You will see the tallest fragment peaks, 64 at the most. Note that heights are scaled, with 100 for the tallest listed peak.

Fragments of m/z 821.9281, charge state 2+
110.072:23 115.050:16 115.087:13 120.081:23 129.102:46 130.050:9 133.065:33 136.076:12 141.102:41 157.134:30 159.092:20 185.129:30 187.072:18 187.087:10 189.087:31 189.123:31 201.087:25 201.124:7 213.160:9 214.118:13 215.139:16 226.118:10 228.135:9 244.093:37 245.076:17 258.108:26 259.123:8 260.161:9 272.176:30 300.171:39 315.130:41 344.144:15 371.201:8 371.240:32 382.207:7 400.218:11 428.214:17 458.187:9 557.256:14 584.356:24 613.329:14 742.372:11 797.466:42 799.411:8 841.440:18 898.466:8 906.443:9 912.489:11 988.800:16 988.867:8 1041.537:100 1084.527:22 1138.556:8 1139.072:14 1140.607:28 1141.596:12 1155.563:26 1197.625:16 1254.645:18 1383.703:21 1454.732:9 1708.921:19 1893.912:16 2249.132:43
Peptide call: LWGKVNVDEVGGEALG
Estimated confidence: 99%
Modifications: none; Precursor mass error: +3.3 ppm; Explained intensity: 42%; From protein: Hemoglobin subunit beta (HBB, P68871); Taxon: Homo sapiens; Stretches of unproven order: L1-W2, G3-V5, N6-V7, L15-G16
What each peak is: 159.092 -> imm. W, 189.123 -> y2, 214.118 -> internal VGG, 244.093 -> internal GGE, 258.108 -> internal GEA, 260.161 -> y3, 272.176 -> a2, 300.171 -> b2, 315.130 -> internal GGEA, 344.144 -> internal VDE, 428.214 -> y5-H2O, 458.187 -> internal NVDE, 584.356 -> b5, 797.466 -> b7, 912.489 -> b8, 1041.537 -> b9, 1140.607 -> b10, 1197.625 -> b11, 1254.645 -> b12, 1383.703 -> b13, 1454.732 -> b14

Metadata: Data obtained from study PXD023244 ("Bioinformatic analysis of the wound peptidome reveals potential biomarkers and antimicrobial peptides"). Species of origin: Homo sapiens. Sample details: material: wound fluid; method: Q Exactive HF-X, label free, data-dependent acquisition. No protease digestion was performed before the peptides were measured.